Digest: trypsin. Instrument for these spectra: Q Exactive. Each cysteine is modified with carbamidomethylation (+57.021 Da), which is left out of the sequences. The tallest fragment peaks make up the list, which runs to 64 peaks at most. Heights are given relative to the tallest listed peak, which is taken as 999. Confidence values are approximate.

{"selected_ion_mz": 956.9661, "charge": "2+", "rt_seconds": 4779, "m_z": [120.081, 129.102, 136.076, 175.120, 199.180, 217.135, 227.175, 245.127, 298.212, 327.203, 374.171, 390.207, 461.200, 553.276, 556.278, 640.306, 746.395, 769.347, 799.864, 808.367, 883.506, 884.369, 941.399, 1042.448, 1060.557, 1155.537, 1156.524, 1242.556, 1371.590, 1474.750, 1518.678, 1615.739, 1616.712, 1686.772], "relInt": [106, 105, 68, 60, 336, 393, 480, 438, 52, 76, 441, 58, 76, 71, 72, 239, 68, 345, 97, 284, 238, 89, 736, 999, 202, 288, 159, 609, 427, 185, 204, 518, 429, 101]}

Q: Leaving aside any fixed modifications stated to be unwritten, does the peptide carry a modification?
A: None.

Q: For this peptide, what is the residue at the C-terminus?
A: Arginine, i.e. R.

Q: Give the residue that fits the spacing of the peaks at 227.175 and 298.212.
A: Subtraction gives 71.037, which matches the residue mass of alanine (A) (71.037).

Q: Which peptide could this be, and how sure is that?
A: ILAPFESLTGDESYQSR
Assignment confidence: 0.99
Lower-ranked matches: none in contention

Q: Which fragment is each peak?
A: immonium F 120.081, immonium Y 136.076, y1 175.120, a2 199.180, b2 227.175, y2-NH3 245.127, b3 298.212, int(PFE) 374.171, y3 390.207, y4 553.276, y5 640.306, y6 769.347, y14-NH3++ 799.864, y14++ 808.367, y7 884.369, y8 941.399, y9 1042.448, y10 1155.537, y11 1242.556, y12 1371.590, y13 1518.678, y14 1615.739, y15 1686.772